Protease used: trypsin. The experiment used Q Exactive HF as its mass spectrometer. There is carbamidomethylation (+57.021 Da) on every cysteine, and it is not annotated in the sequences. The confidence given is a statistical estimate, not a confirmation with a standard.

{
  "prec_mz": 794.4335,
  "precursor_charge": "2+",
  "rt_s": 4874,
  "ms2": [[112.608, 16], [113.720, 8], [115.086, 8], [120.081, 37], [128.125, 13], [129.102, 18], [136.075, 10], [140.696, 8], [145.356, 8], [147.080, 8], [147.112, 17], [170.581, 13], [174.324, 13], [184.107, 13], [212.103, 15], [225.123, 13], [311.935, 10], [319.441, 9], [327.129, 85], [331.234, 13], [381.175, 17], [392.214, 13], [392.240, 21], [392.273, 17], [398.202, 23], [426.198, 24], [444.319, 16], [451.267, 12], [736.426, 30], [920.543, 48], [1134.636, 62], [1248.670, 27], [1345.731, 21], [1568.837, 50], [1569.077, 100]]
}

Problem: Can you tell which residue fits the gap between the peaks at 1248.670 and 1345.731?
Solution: For a gap of 97.061, the match is proline (P), with residue mass 97.053.

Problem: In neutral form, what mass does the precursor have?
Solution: It comes to 1586.852 Da, via (m/z − 1.00728) × 2.

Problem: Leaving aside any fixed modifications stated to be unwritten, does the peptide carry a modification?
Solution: Yes, as follows: acetylation on the N-terminus.

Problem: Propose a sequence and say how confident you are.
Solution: (ac)-TVPNDVALYELAIK [very strong]

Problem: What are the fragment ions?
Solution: y1 147.112 | y3 331.234 | y4 444.319 | y6 736.426 | y8 920.543 | y10 1134.636 | y11 1248.670 | y12 1345.731 | y1-H2O 129.102 | b2-H2O 225.123 | internal-PND 327.129 | internal-VPND 426.198 | imm(Y) 136.075

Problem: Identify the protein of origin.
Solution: Pentatricopeptide repeat-containing protein (G4LYN8), residues 2 to 15.